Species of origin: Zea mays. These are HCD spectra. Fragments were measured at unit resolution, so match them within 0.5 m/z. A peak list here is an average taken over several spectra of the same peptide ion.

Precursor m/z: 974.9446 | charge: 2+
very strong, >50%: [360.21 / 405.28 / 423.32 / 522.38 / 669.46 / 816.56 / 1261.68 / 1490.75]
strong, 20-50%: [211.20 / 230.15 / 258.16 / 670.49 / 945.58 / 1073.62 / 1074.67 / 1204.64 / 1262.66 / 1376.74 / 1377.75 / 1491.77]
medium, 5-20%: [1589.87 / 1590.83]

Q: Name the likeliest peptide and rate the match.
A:
#1 VEMVNDGMQEFFVEFK, 99%

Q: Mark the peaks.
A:
b_2-H2O 211.20
b_3 360.21
y_3-H2O 405.28
y_3 423.32
y_4 522.38
y_5 669.46
y_5+i 670.49
y_6 816.56
y_7 945.58
y_8 1073.62
y_8+i 1074.67
y_9 1204.64
y_10 1261.68
y_10+i 1262.66
y_11 1376.74
y_11+i 1377.75
y_12 1490.75
y_12+i 1491.77
y_13 1589.87
y_13+i 1590.83